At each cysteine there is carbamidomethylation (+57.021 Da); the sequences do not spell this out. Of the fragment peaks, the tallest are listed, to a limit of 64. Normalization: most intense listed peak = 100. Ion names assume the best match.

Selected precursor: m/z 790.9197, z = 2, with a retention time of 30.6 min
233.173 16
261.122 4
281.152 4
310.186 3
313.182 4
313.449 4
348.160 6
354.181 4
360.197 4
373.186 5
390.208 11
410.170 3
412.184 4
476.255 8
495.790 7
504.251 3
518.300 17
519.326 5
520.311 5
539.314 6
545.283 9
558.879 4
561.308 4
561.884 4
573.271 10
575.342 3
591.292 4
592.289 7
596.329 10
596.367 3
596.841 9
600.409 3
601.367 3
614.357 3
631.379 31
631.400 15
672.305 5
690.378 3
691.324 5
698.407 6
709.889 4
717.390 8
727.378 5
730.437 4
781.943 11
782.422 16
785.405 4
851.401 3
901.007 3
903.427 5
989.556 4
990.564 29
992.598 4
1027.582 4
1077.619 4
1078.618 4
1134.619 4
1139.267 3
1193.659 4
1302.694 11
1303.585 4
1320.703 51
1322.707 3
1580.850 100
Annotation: 518.30 y4, 631.38 y5 +L, 730.44 y6 +V, 990.56 y8 +PY, 495.79 y8^2+, 1077.62 y9 +S, 539.31 y9^2+, 1134.62 y10 +G, 1320.70 y12 +EG, 717.39 y13^2+ +I, 390.21 b3 +FIE, 504.25 b5 +GG, 591.29 b6 +S, 851.40 b8 +PY, 596.33 b11^2+ +VLK, 614.36 y5-NH3, 1302.69 y12-H2O, 573.27 b6-H2O, 476.26 a5, 782.42 precursor-NH3^2+, 1580.85 precursor, 348.16 int. SPY, 360.20 int. PYV, 1078.62 y9 isotope
Ranked matches:
- FIEGGSPYVLKNEK (secure, 99%)
Chemical formula: C73H113N17O22
Theoretical neutral mass: 1579.8246 Da
Precursor error: +0.2 ppm
Explained intensity: 63%
Neutral mass: 1579.825 Da
Order taken from the database: P7-Y8, N12-K14

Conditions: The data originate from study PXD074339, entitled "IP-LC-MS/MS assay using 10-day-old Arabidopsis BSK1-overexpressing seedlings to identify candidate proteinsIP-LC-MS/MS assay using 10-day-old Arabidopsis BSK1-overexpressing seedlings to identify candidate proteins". The biological material was derived from Arabidopsis thaliana. The sample: material: seedlings; time: 10 days; extract: anti-GFP immunoprecipitation. Digestion protease: trypsin. Instrument and fragmentation method: timsTOF Pro, CID.